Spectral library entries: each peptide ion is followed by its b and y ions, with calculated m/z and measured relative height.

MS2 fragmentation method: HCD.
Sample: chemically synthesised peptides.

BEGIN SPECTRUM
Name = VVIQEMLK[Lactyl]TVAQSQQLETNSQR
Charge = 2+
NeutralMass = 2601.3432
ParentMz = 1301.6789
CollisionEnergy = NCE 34
MZ  abundance [%]  assignment
175.119  100  y1
199.144  22  b2
569.329  20  b5
605.300  23  y5
700.370  19  b6
734.343  24  y6
1190.576  24  y10
1318.635  19  y11
1389.672  44  y12
END SPECTRUM

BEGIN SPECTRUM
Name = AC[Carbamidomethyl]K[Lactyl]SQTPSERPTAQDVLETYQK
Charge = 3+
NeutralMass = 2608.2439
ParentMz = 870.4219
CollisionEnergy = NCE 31
MZ  abundance [%]  assignment
147.113  13  y1
270.145  8  y4++
275.171  11  y2
432.191  2  b3
438.235  26  y3
440.742  2  y7++
466.711  4  b8++
539.282  18  y4
562.285  3  y9++
648.328  1  y11++
657.809  5  b11++
668.325  8  y5
781.409  16  y6
839.426  1  y14++
865.394  9  b15++
882.942  7  y15++
914.928  1  b16++
931.468  100  y16++
932.414  1  b8
981.992  49  y17++
995.504  5  y8
1046.021  14  y18++
1086.516  7  b19++
1089.537  89  y19++
1168.047  2  b20++
1189.595  21  y20++
1194.600  11  y10
END SPECTRUM

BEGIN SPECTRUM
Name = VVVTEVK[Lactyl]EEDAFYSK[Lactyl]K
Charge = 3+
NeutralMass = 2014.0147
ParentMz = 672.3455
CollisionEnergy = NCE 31
MZ  abundance [%]  assignment
147.113  54  y1
199.144  65  b2
298.213  12  b3
299.166  6  y4++
347.229  27  y2
414.247  3  b7++
434.261  29  y3
528.303  26  b5
597.324  100  y4
627.371  19  b6
636.322  30  b11++
694.833  13  y10++
744.393  53  y5
815.430  38  y6
827.487  3  b7
930.457  6  y7
956.530  17  b8
1059.499  7  y8
1085.573  5  b9
1188.542  31  y9
1200.599  8  b10
1271.637  3  b11
1388.658  17  y10
END SPECTRUM

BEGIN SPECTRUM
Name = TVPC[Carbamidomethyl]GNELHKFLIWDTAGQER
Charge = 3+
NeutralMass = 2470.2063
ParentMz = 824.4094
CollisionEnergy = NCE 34
MZ  abundance [%]  assignment
175.119  22  y1
201.123  59  b2
304.162  4  y2
489.242  10  y4
560.279  11  y5
661.326  25  y6
732.386  18  y12++
776.353  32  y7
962.433  100  y8
1075.517  53  y9
1136.052  34  y19++
1136.552  12  b10
END SPECTRUM

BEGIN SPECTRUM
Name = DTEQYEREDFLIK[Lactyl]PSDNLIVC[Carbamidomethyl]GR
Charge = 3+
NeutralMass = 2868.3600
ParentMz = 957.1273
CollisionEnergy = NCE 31
MZ  abundance [%]  assignment
175.119  100  y1
232.140  12  y2
473.742  10  y8++
491.239  1  y4
583.733  1  b9++
604.324  8  y5
637.246  1  b5
657.268  13  b10++
665.843  1  y11++
766.289  11  b6
778.927  1  y13++
831.451  4  y7
918.936  12  b14++
922.390  13  b7
1033.510  3  y9
1051.433  3  b8
1166.460  22  b9
1239.605  8  b20++
1262.629  4  y20++
1313.528  19  b10
1330.678  2  y11
1426.612  30  b11
1539.696  21  b12
1703.915  1  y14
1739.812  7  b13
END SPECTRUM

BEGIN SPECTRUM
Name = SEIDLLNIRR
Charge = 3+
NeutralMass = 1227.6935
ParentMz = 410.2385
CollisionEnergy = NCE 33
MZ  abundance [%]  assignment
175.119  35  y1
217.082  25  b2
279.677  3  y4++
336.219  13  y5++
392.761  100  y6++
450.275  55  y7++
506.817  46  y8++
558.347  9  y4
571.338  5  y9++
671.431  4  y5
899.542  4  y7
END SPECTRUM